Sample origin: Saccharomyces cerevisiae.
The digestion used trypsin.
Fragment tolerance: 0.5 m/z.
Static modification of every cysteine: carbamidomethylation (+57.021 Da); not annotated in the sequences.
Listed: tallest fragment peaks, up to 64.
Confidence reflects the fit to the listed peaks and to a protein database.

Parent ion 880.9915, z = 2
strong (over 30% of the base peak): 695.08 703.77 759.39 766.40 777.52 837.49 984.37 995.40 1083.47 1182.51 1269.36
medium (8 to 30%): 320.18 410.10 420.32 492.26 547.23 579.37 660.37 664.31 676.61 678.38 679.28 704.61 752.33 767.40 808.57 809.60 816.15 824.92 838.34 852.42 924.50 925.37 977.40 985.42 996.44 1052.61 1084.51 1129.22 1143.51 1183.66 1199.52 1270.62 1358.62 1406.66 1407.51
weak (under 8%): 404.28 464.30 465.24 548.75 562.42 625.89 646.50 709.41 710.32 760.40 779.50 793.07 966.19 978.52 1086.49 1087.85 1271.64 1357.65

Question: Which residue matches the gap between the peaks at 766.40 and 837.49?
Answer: The residue matching the gap of 71.09 is alanine (A), residue mass 71.04.

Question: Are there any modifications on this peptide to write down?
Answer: No modification to report.

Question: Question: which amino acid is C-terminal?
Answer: It is lysine (K).

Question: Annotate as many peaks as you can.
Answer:
- y4, 404.28
- y6 +SA, 562.42
- y7 +F, 709.41
- y8 +G, 766.40
- y9 +A, 837.49
- y10 +F, 984.37
- y11 +V, 1083.47
- y12 +V, 1182.51
- y13 +S, 1269.36
- y14 +H, 1406.66
- y14 2+, 703.77
- b5, 492.26
- b6 +S, 579.37
- b7 +V, 678.38
- b8 +V, 777.52
- b9 +F, 924.50
- b10 +A, 995.40
- b11 +G, 1052.61
- b12 +F, 1199.52
- b14 +SA, 1357.65
- y14-H2O 2+, 695.08
- b7-H2O, 660.37
- b8-H2O, 759.39
- b10-H2O, 977.40
- a5, 464.30
- b7 isotope, 679.28
- y8 isotope, 767.40
- y9 isotope, 838.34
- b9 isotope, 925.37
- b10-H2O isotope, 978.52
- y10 isotope, 985.42
- b10 isotope, 996.44
- y11 isotope, 1084.51
- y12 isotope, 1183.66
- y14 isotope, 1407.51

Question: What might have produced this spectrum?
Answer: IGAIHSVVFAGFSAGSLK, probability 99%

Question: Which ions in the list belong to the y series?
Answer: y4, y6, y7, y8, y9, y10, y11, y12, y13 and y14.

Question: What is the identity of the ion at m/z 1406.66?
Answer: Ion y14 is the peak at m/z 1406.66: the last 14 residues (HSVVFAGFSAGSLK), charge 1+.

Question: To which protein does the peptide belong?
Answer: Acetyl-coenzyme A synthetase 2 (ACS2, P52910), residues 170 to 187.